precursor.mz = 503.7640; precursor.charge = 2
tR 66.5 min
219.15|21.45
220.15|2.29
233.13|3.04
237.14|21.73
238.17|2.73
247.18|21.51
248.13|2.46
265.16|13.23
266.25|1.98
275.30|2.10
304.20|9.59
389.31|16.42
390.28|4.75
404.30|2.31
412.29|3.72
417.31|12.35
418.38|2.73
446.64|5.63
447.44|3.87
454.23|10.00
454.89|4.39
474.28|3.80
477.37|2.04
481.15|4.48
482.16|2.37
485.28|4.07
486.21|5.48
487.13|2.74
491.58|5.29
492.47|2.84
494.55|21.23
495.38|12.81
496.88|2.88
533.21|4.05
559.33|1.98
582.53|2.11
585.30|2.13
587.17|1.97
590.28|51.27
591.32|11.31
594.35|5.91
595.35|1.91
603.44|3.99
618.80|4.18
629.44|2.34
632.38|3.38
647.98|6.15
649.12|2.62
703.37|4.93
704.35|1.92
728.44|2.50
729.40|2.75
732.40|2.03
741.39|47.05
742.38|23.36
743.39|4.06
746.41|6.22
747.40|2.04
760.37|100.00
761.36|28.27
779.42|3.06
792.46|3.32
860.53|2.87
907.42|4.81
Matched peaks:
760.37 y7+
590.28 y5+
761.36 y7+ M+1
247.18 b2+
219.15 a2+
494.55 parent-H2O++
389.31 a4+
417.31 b4+
591.32 y5+ M+1
454.23 y8++
304.20 b3+
703.37 y6+
907.42 y8+
533.21 y4+
603.44 b6+
474.28 b5+
860.53 b8+
418.38 b4+ M+1
404.30 y3+
585.30 b6-H2O+
275.30 y2+
732.40 b7+
Sequence: VFGIGEEQK
Match probability: 99%
Modified residues: none
Chemical formula: C45H71N11O15
Calculated mass: 1005.5131 Da
Precursor mass error: +0.3 ppm
Share of listed intensity explained: 58%
Backbone bonds with an ion: 8 of 8
Neutral mass: 1005.513 Da
Order taken from the database: none

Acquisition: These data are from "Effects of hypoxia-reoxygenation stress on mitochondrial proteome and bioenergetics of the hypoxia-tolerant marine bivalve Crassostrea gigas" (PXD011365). Derived from Magallana gigas. Recorded for this sample: material: gill mitochondria; extract: phosphoprotein-enriched mitochondrial proteins. Proteins were proteolysed with trypsin. Frag. method: CID. Fragment m/z values are accurate only to about 0.5.